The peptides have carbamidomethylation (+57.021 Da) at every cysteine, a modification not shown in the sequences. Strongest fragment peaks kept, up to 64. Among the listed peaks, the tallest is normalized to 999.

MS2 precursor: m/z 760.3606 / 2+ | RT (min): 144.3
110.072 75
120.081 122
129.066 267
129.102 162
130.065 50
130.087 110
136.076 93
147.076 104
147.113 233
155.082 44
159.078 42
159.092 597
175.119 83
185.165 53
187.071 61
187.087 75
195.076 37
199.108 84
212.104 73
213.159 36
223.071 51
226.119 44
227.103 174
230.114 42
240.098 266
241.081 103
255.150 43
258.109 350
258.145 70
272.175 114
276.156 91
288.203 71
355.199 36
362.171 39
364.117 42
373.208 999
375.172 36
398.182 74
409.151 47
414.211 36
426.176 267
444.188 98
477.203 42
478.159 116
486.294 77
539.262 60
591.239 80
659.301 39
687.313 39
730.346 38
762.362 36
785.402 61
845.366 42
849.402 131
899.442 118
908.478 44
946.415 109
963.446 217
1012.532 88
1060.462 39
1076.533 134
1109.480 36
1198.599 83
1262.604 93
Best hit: EQWLNSM[Oxidation]EIPEK (99%)
Formula: C66H102N16O23S; Precursor mass error: +2.8 ppm; Explained intensity: 69%; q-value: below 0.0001; Protein match: Spectrin beta chain (sptbn1, A0AB13A3L2); Residues: 790-801; Species: Danio rerio
Ion assignments: y1 +K 147.113; y2 +E 276.156; y3 +P 373.208; y4 +I 486.294; y7 +SM[Oxidation]E 849.402; y8 +N 963.446; y9 +L 1076.533; y10 +W 1262.604; b2 +EQ 258.109; b3 +W 444.188; y1-H2O 129.102; y1-NH3 130.087; y2-H2O 258.145; y3-H2O 355.199; y7-CH4SO 785.402; y8-CH4SO 899.442; y8-NH3 946.415; y9-CH4SO 1012.532; b2-H2O 240.098; b2-NH3 241.081; b3-H2O 426.176; b4-H2O 539.262; a2 230.114; int(PE-CO) 199.108; int(PE) 227.103; int(SM[Oxidation]E) 364.117; int(WLN) 414.211; int(SM[Oxidation]EI) 477.203; int(NSM[Oxidation]E) 478.159; imm(W) 159.092
Likely co-fragmented peptide: AGEGPYTDASDFYK, 2+, precursor 760.83. Ions: b2 129.066; y5 659.301; y6 730.346; y7 845.366; y9 1109.480

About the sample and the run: Sample from Danio rerio. Sample conditions: material: whole brain homogenate. enzyme=trypsin. The instrument was Q Exactive.